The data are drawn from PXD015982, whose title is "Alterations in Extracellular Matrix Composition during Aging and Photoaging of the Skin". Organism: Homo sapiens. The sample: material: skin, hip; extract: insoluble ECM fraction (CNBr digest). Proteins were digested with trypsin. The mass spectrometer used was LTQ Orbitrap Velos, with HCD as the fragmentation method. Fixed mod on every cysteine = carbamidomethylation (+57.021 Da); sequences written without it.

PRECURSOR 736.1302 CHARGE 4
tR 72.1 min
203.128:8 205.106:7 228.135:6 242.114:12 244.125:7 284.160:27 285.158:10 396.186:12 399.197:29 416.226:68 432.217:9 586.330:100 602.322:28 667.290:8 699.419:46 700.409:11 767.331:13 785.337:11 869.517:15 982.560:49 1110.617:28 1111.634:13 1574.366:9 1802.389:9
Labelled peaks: 416.226: y4 | 586.330: y6 +GL | 699.419: y7 +L | 869.517: y9 +GI | 982.560: y10 +P(ox) | 1110.617: y12 +GA | 242.114: b3 +GPS | 785.337: b10 | 399.197: y4-NH3 | 285.158: y6-NH3²⁺ | 767.331: b10-H2O | 284.160: internal-P(ox)GI | 396.186: internal-P(ox)GPQ
Sequence: GPSGEAGTAGPP(ox)GTP(ox)GPQGLLGAP(ox)GILGLPGSR
Assignment confidence: very low
Other contenders: none